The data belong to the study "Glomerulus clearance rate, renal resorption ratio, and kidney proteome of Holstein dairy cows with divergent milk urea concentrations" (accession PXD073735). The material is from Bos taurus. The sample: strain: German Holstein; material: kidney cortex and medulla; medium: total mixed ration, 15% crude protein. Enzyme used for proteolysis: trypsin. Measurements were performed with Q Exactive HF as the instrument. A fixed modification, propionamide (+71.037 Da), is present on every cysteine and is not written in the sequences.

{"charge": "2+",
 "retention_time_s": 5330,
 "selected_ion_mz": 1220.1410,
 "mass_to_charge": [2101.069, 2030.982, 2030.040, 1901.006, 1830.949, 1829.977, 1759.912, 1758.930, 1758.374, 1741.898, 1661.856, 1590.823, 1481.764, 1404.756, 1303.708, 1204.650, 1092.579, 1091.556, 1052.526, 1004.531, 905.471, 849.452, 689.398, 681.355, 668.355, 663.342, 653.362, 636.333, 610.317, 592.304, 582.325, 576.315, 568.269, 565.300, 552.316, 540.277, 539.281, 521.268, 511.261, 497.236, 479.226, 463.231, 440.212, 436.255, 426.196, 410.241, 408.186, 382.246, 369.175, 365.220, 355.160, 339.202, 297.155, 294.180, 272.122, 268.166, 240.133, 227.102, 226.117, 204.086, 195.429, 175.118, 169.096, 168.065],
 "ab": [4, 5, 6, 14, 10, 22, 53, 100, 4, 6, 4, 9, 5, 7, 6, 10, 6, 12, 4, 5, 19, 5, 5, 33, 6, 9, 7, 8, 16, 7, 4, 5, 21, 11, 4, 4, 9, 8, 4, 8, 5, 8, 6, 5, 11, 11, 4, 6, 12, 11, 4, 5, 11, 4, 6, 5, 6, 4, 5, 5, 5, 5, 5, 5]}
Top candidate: LGPAAEAAPAGETVISVSELINAMK (very high)
Molecular formula: C106H179N27O36S; Matched intensity: 66%; Backbone bonds with an ion: 17 of 24; Taxon: Bos taurus; Observed mass: 2438.267 Da; Order not shown by the fragments: L1-P3, G11-E12, S18-E19, N22-K25
Ion assignments: internal PA at 169.096, internal GPA at 226.117, internal PAA at 240.133, b3 at 268.166, internal AAE at 272.122, internal GPAA at 297.155, b4 at 339.202, internal PAGE at 355.160, internal PAAE at 369.175, a5 at 382.246, b5 at 410.241, internal PAAEA at 440.212, y4 at 463.231, b6-H2O at 521.268, b6 at 539.281, y5 at 576.315, a7 at 582.325, b7-H2O at 592.304, b7 at 610.317, a8 at 653.362, b8-H2O at 663.342, b8 at 681.355, y6 at 689.398, b10 at 849.452, y8 at 905.471, y9 at 1004.531, y10 at 1091.556, y11 at 1204.650, y12 at 1303.708, y13 at 1404.756, y15 at 1590.823, y16 at 1661.856, y17-NH3 at 1741.898, y17 at 1758.930, y18 at 1829.977, y19 at 1901.006, y20 at 2030.040, y21 at 2101.069